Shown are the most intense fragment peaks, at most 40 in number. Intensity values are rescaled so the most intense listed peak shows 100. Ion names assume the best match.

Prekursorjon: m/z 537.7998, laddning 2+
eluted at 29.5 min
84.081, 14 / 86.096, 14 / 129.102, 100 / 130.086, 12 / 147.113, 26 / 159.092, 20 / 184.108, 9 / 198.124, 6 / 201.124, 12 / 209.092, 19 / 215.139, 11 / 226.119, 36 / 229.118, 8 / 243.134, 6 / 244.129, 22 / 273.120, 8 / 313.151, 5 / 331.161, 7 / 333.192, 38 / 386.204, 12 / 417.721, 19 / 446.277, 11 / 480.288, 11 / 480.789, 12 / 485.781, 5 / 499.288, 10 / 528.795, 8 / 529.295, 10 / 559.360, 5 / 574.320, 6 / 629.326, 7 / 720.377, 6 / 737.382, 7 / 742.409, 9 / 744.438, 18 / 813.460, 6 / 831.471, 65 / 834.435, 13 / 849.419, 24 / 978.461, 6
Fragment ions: 147.11 [y1 +K], 333.19 [y2 +W], 446.28 [y3 +L], 559.36 [y4 +L], 744.44 [y6 +GQ], 831.47 [y7 +S], 480.29 [y8(2+) +K], 244.13 [b2 +DK], 331.16 [b3 +S], 629.33 [b6 +GQL], 742.41 [b7 +L], 129.10 [y1-18], 130.09 [y1-17], 813.46 [y7-18], 226.12 [b2-18], 313.15 [b3-18], 528.80 [prec-18(2+)], 273.12 [internal-SGQ], 386.20 [internal-SGQL], 84.08 [imm K-17], 86.10 [imm L/I], 159.09 [imm W], 480.79 [y8(2+) iso1], 529.30 [prec-18(2+) iso1]
First choice: DKSGQLLWK (99%)
Modifications: none
Molecular formula: C49H79N13O14
Precursor error: -1.8 ppm
Backbone bonds with an ion: 7 of 8

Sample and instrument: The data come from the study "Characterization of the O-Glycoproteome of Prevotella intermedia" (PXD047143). The material is from Prevotella intermedia ATCC 25611 = DSM 20706. Sample details: strain: ATCC 25611. Digest: trypsin. Data were collected on Orbitrap Fusion Lumos.